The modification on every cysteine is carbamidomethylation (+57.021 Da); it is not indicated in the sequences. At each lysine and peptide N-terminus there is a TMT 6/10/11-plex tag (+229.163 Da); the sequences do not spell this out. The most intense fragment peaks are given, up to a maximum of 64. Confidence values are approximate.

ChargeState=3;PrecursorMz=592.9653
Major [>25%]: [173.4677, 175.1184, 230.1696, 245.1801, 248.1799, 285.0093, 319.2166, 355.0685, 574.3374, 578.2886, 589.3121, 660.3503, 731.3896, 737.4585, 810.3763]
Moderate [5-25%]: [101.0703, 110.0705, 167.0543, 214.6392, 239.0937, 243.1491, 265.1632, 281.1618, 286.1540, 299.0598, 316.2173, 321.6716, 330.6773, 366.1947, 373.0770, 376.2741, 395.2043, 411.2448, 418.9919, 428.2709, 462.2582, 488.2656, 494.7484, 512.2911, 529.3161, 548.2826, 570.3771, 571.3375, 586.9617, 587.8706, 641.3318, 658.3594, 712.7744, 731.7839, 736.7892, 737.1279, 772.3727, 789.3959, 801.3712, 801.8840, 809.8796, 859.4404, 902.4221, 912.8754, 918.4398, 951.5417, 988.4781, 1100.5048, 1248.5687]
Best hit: SGNTAAQEMETPRR, 99%
PTMs: only the fixed ones
Molecular formula: C68[13C]4H122N23[15N]O26S
Calculated monoisotopic mass: 1775.8787 Da
Precursor mass error: -2.6 ppm
Matched intensity: 35%
Bond coverage: 10 of 13
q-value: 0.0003
Taxon: Chaetomium thermophilum
Observed mass: 1775.874 Da
Assigned peaks: 660.3503 b(5)+; 230.1696 cleaved tag; 589.3121 b(4)+; 731.3896 b(6)+; 175.1184 y(1)+; 801.8840 b(13)++; 265.1632 y(4)++; 988.4781 b(8)+; 395.2043 y(6)++; 586.9617 prec-H2O+++; 859.4404 b(7)+; 772.3727 y(6)-NH3+; 512.2911 y(4)-NH3+; 918.4398 y(7)+; 789.3959 y(6)+; 529.3161 y(4)+; 488.2656 b(3)+; 1100.5048 y(9)-NH3+; 658.3594 y(5)+; 411.2448 y(3)-NH3+; 1248.5687 b(10)+; 641.3318 y(5)-NH3+; 101.0703 imm(Q); 214.6392 y(3)++; 428.2709 y(3)+

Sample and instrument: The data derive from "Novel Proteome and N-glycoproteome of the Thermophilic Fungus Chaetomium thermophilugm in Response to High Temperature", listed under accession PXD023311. Source organism: Thermochaetoides thermophila. Cleaved with trypsin. These are HCD spectra acquired on Q Exactive Plus.